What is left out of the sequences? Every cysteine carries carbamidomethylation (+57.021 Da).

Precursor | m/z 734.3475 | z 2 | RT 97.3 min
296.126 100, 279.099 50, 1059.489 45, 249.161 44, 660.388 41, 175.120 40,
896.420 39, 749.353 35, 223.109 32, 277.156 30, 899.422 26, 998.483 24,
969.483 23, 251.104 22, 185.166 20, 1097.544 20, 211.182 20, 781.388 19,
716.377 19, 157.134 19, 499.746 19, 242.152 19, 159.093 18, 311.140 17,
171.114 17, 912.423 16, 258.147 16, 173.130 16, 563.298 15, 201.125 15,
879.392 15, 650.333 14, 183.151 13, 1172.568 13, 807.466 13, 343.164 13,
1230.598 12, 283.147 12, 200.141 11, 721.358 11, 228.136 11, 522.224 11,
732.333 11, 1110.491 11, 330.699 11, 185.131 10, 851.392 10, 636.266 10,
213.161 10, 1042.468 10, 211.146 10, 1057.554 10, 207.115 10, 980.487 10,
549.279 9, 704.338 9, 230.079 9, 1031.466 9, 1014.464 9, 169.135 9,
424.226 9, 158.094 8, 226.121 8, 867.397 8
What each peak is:
296.126 y2
279.099 b2
522.224 b4
636.266 b5
749.353 b6
896.420 b7
1059.489 b8
1172.568 b9
879.392 b7-NH3
1042.468 b8-NH3
251.104 a2
721.358 a6
343.164 int. DNL
424.226 int. LFY
First choice: YDKDNLFYIYN
Conf.: firm
PTMs: none
Molecular formula: C70H94N14O21
Calculated mass: 1466.6718 Da
Error: +5.9 ppm
Bond coverage: 7 of 10
Measured neutral mass: 1466.680 Da

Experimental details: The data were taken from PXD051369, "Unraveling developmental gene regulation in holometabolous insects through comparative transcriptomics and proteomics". Taxonomy: Bombyx mori. Proteins were cut into peptides with trypsin. Instrument: Orbitrap Exploris 480 (fragmentation by HCD).